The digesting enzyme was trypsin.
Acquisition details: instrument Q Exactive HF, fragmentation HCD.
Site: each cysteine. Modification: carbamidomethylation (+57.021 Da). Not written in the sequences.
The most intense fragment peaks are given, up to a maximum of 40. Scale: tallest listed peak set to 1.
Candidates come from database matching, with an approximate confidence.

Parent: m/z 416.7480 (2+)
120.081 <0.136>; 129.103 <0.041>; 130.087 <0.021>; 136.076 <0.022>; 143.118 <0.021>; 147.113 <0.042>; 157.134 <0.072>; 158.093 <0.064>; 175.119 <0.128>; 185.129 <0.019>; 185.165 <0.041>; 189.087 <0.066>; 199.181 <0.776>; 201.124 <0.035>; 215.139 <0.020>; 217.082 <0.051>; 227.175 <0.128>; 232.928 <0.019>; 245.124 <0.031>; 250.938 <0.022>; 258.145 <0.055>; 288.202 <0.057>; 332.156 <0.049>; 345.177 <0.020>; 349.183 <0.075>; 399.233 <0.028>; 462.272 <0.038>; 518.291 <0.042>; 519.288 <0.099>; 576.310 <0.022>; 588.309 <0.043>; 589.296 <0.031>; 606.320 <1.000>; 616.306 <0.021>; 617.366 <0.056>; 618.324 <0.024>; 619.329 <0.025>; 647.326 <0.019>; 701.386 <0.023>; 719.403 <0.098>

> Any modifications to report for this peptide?
None to report.

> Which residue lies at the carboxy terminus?
That is arginine (R).

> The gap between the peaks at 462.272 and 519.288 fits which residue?
Peak-to-peak difference 57.016; matches glycine (G), residue mass 57.021.

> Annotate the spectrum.
175.119 (y1), 349.183 (y3), 462.272 (y4), 519.288 (y5), 606.320 (y6), 719.403 (y7), 227.175 (b2), 158.093 (y1-NH3), 245.124 (y2-NH3), 332.156 (y3-NH3), 588.309 (y6-H2O), 589.296 (y6-NH3), 701.386 (y7-H2O), 199.181 (a2), 201.124 (int. IS), 258.145 (int. ISG), 345.177 (int. SGIS)

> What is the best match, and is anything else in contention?
LISGISSR
Assignment confidence: 0.99